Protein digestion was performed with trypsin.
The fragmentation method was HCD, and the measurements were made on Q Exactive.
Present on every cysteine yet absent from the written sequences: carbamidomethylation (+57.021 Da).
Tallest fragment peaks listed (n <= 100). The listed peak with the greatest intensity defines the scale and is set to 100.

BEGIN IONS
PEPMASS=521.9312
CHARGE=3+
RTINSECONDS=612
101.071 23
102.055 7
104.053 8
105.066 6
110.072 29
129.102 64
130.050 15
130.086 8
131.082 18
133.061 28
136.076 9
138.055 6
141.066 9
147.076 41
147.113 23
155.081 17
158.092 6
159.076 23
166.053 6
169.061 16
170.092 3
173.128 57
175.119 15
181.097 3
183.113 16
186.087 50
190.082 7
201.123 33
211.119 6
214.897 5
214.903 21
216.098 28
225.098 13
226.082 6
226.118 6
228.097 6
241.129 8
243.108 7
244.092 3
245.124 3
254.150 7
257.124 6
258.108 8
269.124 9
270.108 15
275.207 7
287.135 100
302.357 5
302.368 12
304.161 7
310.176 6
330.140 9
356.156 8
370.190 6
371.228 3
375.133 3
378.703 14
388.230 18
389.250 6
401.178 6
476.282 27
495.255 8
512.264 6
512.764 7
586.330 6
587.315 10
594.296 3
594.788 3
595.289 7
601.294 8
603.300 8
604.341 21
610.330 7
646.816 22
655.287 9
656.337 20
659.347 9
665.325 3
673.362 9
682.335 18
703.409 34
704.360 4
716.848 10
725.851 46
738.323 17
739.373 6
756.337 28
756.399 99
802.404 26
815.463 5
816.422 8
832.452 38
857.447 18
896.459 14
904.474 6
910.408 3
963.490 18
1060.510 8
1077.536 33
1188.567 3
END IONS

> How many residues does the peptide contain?
The peptide has 14 residues.

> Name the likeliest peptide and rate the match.
ISASQNMEVQSNKK
Probability: 99%
Other possibilities: none

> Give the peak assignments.
  287.135 int ASQ
  129.102 y1-H2O
  173.128 a2
  725.851 y13++
  832.452 y7
  703.409 y6
  1077.536 y9
  201.123 b2
  476.282 y4
  147.113 y1
  101.071 imm Q
  646.816 y11++
  604.341 y5
  682.335 y12++
  963.490 y8
  183.113 b2-H2O
  716.848 y13-H2O++
  587.315 y5-NH3
  269.124 int ASQ-H2O
  330.140 int SQN
  104.053 imm M
  130.086 y1-NH3
  601.294 b6
  1060.510 y9-NH3
  603.300 y10++
  275.207 y2
  102.055 imm E
  254.150 b3-H2O
  586.330 y5-H2O
  389.250 y3
  401.178 int ASQN
  594.296 y10-H2O++
  1188.567 y10-NH3
  375.133 int NME
  594.788 y10-NH3++

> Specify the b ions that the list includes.
b2 and b6.

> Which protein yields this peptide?
ABC transporter ATP-binding protein (JBJ86_02285, A0AAN5T0K1), residues 242 to 255; it is shared, with other genes numbering 3.

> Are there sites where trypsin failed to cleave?
1; cleavage was missed after K13.

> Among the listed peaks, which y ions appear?
y1, y2, y3, y4, y5, y6, y7, y8, y9, y10, y11, y12 and y13.